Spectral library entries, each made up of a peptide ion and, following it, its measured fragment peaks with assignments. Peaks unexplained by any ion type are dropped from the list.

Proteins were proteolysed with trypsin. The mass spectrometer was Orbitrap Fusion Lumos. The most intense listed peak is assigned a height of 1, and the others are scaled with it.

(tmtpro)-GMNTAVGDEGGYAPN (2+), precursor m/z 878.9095
136.075 : 0.10 = immonium Y;
169.097 : 0.05 = AP internal;
213.087 : 0.11 = y2-NH3;
230.113 : 1.00 = y2;
301.150 : 0.16 = y3;
362.238 : 0.05 = b1;
493.276 : 0.05 = b2;
607.319 : 0.11 = b3;
708.369 : 0.12 = b4;
779.403 : 0.51 = b5;
935.499 : 0.06 = b7;
1050.523 : 0.20 = b8;
1179.568 : 0.06 = b9;
1293.601 : 0.16 = b11;
1428.676 : 0.06 = a12;
1456.663 : 0.13 = b12;
1527.720 : 0.06 = b13
How sure: confident, 99%

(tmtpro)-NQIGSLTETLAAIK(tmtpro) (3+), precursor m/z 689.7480
419.256 : 0.17 = b1;
451.320 : 1.00 = y1;
547.314 : 0.27 = b2;
564.404 : 0.61 = y2;
635.443 : 0.66 = y3;
660.398 : 0.28 = b3;
706.480 : 0.40 = y4;
717.420 : 0.27 = b4;
786.453 : 0.29 = b5-H2O;
804.457 : 0.33 = b5;
917.537 : 0.38 = b6
How sure: confident, 99%

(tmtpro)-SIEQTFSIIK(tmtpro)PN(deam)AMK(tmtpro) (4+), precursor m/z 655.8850
120.080 : 0.44 = immonium F;
213.087 : 0.05 = PN(deam) internal;
235.107 : 0.06 = FS internal;
305.214 : 0.44 = cleaved tag;
392.245 : 0.24 = b1;
433.242 : 0.40 = y5++;
451.319 : 0.28 = y1;
505.329 : 0.56 = b2;
530.361 : 0.14 = K(tmtpro)P internal;
546.392 : 0.27 = IK(tmtpro) internal;
582.361 : 0.24 = y2;
634.372 : 0.76 = b3;
649.394 : 0.28 = y6++;
653.396 : 0.54 = y3;
659.477 : 0.12 = IIK(tmtpro) internal;
705.934 : 0.37 = y7++;
746.508 : 0.29 = SIIK(tmtpro) internal;
762.425 : 0.53 = b4;
768.423 : 0.32 = y4;
805.993 : 0.20 = y9++;
845.466 : 0.34 = b5-H2O;
863.478 : 0.39 = b5;
865.476 : 1.00 = y5;
992.528 : 0.05 = b6-H2O;
1010.548 : 0.05 = b6;
1079.565 : 0.28 = b7-H2O;
1097.580 : 0.10 = b7
How sure: confident, 99%

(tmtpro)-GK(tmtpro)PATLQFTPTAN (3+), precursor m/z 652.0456
120.081 : 0.27 = immonium F;
204.098 : 0.15 = y2;
242.150 : 0.06 = LQ internal;
249.123 : 0.07 = FT internal;
252.133 : 0.25 = PAT-H2O internal;
270.144 : 0.16 = PAT internal;
305.145 : 0.08 = y3;
305.214 : 0.07 = cleaved tag;
385.171 : 0.19 = y4-NH3;
397.772 : 0.37 = b2++;
402.197 : 0.66 = y4;
481.816 : 0.43 = b4++;
523.333 : 0.33 = b5-H2O++;
532.340 : 1.00 = b5++;
588.882 : 0.97 = b6++;
726.445 : 0.47 = b8++;
726.947 : 0.56 = b8++ iso1;
768.463 : 0.18 = b9-NH3++;
776.969 : 0.25 = b9++;
777.469 : 0.36 = b9++ iso1;
794.536 : 0.14 = b2
How sure: confident, 99%

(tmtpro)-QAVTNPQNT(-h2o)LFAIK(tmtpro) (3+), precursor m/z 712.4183
216.098 : 0.06 = TN internal;
226.118 : 0.16 = PQ internal;
305.214 : 0.21 = cleaved tag;
311.172 : 0.04 = NT(-h2o)L internal;
340.161 : 0.11 = NPQ internal;
423.198 : 0.10 = PQNT(-h2o) internal;
433.273 : 0.23 = b1;
441.211 : 0.04 = TNPQ internal;
451.320 : 0.60 = y1;
504.310 : 0.41 = b2;
546.395 : 0.04 = y2-H2O;
564.404 : 0.35 = y2;
575.384 : 0.09 = a3;
603.378 : 0.54 = b3;
617.430 : 0.09 = y3-H2O;
635.441 : 0.41 = y3;
686.416 : 0.14 = b4-H2O;
704.426 : 0.35 = b4;
764.500 : 0.15 = y4-H2O;
782.509 : 0.38 = y4;
790.474 : 0.13 = a5;
800.458 : 0.15 = b5-H2O;
801.448 : 0.08 = b5-NH3;
818.469 : 1.00 = b5;
895.598 : 0.03 = y5;
1015.590 : 0.03 = a7;
1043.579 : 0.13 = b7;
1092.673 : 0.11 = y7;
1157.630 : 0.04 = b8
How sure: probable, 90%